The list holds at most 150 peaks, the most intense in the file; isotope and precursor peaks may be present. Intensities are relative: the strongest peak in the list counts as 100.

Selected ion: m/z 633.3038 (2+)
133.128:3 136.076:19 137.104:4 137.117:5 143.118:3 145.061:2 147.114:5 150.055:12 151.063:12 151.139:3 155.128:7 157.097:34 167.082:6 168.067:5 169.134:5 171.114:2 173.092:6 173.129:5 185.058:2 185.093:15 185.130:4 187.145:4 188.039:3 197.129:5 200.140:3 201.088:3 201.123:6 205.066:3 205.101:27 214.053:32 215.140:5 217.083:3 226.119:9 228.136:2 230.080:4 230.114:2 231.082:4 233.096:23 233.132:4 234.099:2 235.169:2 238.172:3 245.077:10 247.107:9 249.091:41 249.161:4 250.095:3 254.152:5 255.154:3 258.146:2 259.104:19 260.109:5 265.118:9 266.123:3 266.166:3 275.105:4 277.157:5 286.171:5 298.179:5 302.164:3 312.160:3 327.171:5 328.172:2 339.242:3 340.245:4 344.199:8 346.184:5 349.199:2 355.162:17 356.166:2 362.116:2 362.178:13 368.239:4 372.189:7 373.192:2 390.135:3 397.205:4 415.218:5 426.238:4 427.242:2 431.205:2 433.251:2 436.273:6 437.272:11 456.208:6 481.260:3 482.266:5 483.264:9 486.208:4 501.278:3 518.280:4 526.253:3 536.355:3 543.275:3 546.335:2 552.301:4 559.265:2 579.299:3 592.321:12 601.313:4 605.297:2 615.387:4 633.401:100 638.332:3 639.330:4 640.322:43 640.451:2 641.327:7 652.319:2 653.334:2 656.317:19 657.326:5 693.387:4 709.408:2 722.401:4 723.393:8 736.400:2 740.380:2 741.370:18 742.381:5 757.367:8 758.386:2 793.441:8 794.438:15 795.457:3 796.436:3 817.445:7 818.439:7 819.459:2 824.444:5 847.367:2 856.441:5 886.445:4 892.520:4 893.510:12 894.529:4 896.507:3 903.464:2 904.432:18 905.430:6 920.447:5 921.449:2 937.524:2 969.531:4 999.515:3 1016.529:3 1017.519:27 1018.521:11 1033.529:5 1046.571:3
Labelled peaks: 136.08 -> Y immonium; 137.12 -> y1-H2O+; 155.13 -> y1+; 185.09 -> b2-CH4SO+; 249.09 -> b2+; 250.10 -> b2+ M+1; 286.17 -> y2+; 298.18 -> b3-CH4SO+; 355.16 -> internal-PQE; 356.17 -> internal-PQE M+1; 362.18 -> b3+; 397.21 -> y3-H2O+; 415.22 -> y3+; 456.21 -> internal-TPQE; 526.25 -> y4-NH3+; 543.28 -> y4+; 640.32 -> y5+; 641.33 -> y5+ M+1; 741.37 -> y6+; 904.43 -> y7+; 905.43 -> y7+ M+1; 999.52 -> y8-H2O+; 1017.52 -> y8+; 1018.52 -> y8+ M+1
Peptide call: TM[Oxidation]LYTPQEMK[Label:13C(6)15N(2)] (0.99)
Mods: oxidation on M2 and a heavy SILAC label on K10 | Elemental formula: C48[13C]6H88N10[15N]2O18S2 | Error: +0.6 ppm | Intensity explained: 27% | Source protein: RuvB-like 1 (RUVBL1, Q9Y265) | Location: 363-372 | Organism: Homo sapiens

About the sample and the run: The sample comes from Homo sapiens. For digestion, trypsin was used. The instrument was Q Exactive Plus, and the fragmentation method was HCD.